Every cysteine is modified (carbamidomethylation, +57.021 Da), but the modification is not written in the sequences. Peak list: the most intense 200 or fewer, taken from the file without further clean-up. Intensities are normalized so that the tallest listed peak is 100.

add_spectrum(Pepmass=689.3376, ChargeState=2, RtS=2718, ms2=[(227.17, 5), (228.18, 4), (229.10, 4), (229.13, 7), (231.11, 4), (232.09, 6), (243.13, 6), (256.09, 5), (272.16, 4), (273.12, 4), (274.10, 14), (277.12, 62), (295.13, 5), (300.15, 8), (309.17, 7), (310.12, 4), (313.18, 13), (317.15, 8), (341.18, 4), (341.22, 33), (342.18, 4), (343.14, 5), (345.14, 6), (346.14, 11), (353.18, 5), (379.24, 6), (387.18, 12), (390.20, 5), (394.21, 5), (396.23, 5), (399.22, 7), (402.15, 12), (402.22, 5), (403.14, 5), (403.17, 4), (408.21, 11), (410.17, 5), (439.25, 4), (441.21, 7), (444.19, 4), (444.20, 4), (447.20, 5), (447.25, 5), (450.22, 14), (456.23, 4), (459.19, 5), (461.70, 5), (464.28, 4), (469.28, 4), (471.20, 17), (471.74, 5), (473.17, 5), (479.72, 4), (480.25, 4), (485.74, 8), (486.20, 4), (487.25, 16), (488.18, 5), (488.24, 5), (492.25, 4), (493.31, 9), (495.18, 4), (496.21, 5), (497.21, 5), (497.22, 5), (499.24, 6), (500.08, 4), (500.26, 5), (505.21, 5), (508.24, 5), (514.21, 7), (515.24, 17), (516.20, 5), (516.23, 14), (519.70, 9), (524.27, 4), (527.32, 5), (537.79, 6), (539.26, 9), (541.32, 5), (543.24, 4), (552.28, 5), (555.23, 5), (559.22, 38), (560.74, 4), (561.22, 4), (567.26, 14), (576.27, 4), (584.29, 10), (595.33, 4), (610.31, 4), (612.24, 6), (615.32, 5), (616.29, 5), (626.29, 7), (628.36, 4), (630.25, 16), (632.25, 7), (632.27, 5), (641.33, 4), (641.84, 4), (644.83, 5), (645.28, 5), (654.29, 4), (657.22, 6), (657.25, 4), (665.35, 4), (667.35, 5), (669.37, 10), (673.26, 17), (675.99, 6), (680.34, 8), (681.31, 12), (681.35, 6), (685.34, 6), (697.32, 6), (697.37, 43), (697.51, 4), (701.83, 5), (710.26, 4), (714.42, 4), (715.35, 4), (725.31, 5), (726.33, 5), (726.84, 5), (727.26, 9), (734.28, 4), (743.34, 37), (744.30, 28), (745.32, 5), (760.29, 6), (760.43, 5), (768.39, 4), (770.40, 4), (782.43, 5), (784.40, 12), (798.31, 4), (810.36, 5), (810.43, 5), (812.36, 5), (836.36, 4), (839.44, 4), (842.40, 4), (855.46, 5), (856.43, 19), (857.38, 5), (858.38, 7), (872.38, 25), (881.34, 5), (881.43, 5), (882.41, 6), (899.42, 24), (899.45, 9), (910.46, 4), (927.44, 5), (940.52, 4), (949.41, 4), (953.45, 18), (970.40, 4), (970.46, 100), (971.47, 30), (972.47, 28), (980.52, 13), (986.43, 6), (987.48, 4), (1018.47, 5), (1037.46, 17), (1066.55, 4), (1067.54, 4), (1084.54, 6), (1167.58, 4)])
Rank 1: ILNPMGASDAIEF, 0.99
Formula: C61H96N14O20S
Theoretical neutral mass: 1376.6646 Da
Mass error: -2.9 ppm
Share of listed intensity explained: 30%
Cleavages seen: 7 of 12
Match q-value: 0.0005
Taxon: Caulobacter vibrioides
Measured neutral mass: 1376.661 Da
Termini: one end was not made by the enzyme
Marked peaks:
227.17,b2
274.10,ASD internal
277.12,y2-H2O
295.13,y2
300.15,DAI internal
341.22,b3
343.14,NPM internal
345.14,ASDA internal
387.18,SDAI internal
390.20,y3-H2O
408.21,y3
444.19,PMGAS internal
456.23,LNPM internal
552.28,b5-NH3
576.27,y5-H2O
669.37,a7
680.34,precursor-H2O++
681.31,y6
697.37,b7
784.40,b8
881.43,b9-H2O
882.41,b9-NH3
899.42,b9
953.45,b10-NH3
970.46,b10
1037.46,y10

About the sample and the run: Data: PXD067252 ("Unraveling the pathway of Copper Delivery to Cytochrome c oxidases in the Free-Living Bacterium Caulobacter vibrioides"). Species: Caulobacter vibrioides NA1000. Protein cleavage by trypsin. Note that the instrument was timsTOF Pro.